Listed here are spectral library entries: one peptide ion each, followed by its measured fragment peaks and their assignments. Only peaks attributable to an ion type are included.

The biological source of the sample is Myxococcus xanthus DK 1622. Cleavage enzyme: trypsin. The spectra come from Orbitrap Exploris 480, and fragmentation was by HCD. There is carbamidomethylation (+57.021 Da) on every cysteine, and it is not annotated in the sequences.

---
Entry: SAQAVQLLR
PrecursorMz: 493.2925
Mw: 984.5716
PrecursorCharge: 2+
mzs: [271.178,287.135,288.202,314.713,340.163,358.172,401.288,414.259,512.321,529.345,628.415,699.451,810.483,827.509]
intensities: [3.3,19.2,12.0,5.2,3.2,18.2,17.3,5.3,7.1,49.3,59.3,100.0,20.4,45.6]
assignment: ["y2-NH3","b3","y2","y5 2+","b4-H2O","b4","y3","y7 2+","y4-NH3","y4","y5","y6","y7-NH3","y7"]
Conf.: confident, 99%

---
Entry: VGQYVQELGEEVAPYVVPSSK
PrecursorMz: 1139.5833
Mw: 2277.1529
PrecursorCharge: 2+
mzs: [258.109,285.155,349.151,391.195,400.217,418.230,420.226,448.220,517.297,547.287,616.366,787.362,804.387,876.482,900.443,917.464,947.519,974.492,1046.587,1103.546,1175.626,1232.575,1304.665,1331.636,1361.692,1402.679,1474.772,1603.813,1714.854,1731.862,1830.930]
intensities: [4.6,15.7,6.2,4.7,6.3,100.0,9.5,13.8,24.3,15.1,6.9,4.8,14.6,43.0,5.1,15.0,23.7,5.9,6.2,7.5,12.6,10.6,7.5,12.8,44.1,12.7,15.8,11.2,6.7,15.5,7.3]
assignment: ["internal-QE","b3","internal-GQY","internal-QYV","y4-H2O","y4","a4","b4","y5","b5","y6","b7-NH3","b7","y8","b8-NH3","b8","y9","b9","y10","b10","y11","b11","y12","b12","y13","b13","y14","y15","y16-NH3","y16","y17"]
Conf.: confident, 99%